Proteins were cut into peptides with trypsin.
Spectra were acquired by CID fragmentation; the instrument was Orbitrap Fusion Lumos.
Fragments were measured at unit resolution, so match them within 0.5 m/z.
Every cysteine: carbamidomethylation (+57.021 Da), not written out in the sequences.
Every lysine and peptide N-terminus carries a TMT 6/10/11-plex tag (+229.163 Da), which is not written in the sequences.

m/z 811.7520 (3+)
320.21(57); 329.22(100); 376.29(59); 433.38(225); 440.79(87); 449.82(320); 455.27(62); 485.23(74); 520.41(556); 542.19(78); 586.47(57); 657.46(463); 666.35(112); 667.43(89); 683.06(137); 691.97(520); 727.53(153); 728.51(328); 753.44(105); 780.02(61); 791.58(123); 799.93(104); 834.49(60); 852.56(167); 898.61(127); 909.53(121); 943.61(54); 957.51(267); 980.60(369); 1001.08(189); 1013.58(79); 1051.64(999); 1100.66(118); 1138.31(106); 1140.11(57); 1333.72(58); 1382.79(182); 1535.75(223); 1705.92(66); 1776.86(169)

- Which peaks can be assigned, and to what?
  376.29: y1 +K
433.38: y2 +G
520.41: y3 +S
657.46: y4 +H
329.22: y4^2
728.51: y5 +A
898.61: y7 +GL
449.82: y7^2
1013.58: y8 +D
1100.66: y9 +S
586.47: y10^2 +A
1382.79: y12 +PN
691.97: y12^2
727.53: y13^2 +A
485.23: y13^3
791.58: y15^2 +GA
666.35: b4
753.44: b5 +S
852.56: b6 +V
909.53: b7 +G
455.27: b7^2
980.60: b8 +A
1051.64: b9 +A
1333.72: b12 +PNA
1535.75: b14 +SD
1705.92: b16 +GL
1776.86: b17 +A
957.51: b18^2 +H
1001.08: b19^2 +S
683.06: y12-18^2
834.49: b6-18

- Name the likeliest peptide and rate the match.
  1) GYSESVGAAPNASDGLAHSGK (99%)

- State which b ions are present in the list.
  b4, b5, b6, b7, b8, b9, b12, b14, b16, b17, b18 and b19.